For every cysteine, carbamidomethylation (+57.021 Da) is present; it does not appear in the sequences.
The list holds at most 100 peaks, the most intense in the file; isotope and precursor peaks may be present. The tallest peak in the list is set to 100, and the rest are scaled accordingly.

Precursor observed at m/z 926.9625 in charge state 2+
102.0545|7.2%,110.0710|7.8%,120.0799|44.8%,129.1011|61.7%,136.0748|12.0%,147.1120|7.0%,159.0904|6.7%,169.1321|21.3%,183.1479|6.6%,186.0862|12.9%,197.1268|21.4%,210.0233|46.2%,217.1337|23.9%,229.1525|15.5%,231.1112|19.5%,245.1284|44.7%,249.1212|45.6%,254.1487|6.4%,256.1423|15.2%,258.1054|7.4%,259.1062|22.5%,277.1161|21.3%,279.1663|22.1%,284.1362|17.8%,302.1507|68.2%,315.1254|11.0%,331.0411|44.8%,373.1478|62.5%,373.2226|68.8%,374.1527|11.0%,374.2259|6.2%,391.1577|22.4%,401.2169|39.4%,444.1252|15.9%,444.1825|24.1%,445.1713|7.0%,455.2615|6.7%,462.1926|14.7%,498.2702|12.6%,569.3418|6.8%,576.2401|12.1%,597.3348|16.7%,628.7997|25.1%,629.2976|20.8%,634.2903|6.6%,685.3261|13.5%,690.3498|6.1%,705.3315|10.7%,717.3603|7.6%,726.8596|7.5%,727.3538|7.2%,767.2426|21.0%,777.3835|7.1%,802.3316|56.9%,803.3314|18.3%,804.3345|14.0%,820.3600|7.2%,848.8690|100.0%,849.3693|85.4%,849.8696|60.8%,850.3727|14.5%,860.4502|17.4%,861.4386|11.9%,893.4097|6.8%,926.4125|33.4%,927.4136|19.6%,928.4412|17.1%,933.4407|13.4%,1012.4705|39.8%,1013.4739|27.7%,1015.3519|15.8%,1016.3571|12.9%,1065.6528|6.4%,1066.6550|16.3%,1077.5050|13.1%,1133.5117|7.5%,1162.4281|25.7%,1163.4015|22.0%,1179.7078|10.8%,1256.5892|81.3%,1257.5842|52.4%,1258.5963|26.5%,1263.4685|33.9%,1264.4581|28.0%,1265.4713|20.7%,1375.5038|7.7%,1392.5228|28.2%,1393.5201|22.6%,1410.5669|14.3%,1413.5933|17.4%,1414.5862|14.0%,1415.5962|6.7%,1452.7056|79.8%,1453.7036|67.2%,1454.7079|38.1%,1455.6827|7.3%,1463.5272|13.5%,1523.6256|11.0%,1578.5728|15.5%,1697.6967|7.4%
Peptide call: LMGVPVPFPIPEPDGCK 99%
PTMs: only the fixed ones; Elemental formula: C85H133N19O23S2; Calculated monoisotopic mass: 1851.9263 Da; Precursor error: -8.6 ppm; Cleavages seen: 9 of 16; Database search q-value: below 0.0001; Taxon: Homo sapiens; Measured neutral mass: 1851.910 Da; Order not fixed by the main ion series: L1-M2, P7-F8, P9-I10, P11-E12, P13-C16
Peaks accounted for: y1 (147.1120), y5 (576.2401), y7 (802.3316), y9 (1012.4705), y11 (1256.5892), y11^2+ (628.7997), y13 (1452.7056), y13^2+ (726.8596), b2 (245.1284), b3 (302.1507), b4 (401.2169), b5 (498.2702), b6 (597.3348), y1-H2O (129.1011), b3-H2O (284.1362), a2 (217.1337), a4 (373.2226), a6 (569.3418), internal GVP (254.1487), internal PFPI (455.2615), imm E (102.0545), imm F (120.0799), a4 isotope (374.2259), y11^2+ isotope (629.2976), y7 isotope (803.3314), y7 2nd isotope (804.3345), y9 isotope (1013.4739), y11 isotope (1257.5842), y11 2nd isotope (1258.5963), y13 isotope (1453.7036), y13 2nd isotope (1454.7079)

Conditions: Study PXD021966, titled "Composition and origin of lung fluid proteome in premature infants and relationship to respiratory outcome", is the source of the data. The sample is from Homo sapiens. Global proteomics of tracheal aspirate and plasma from intubated extremely premature infants with lung injury, to find the composition and origin of lung fluid proteins and candidate biomarkers of later respiratory outcome. This deposit contains tracheal aspirate and plasma runs from different infants. Proteolytic enzyme: trypsin. For these measurements the instrument was Q Exactive and fragmentation was done by HCD.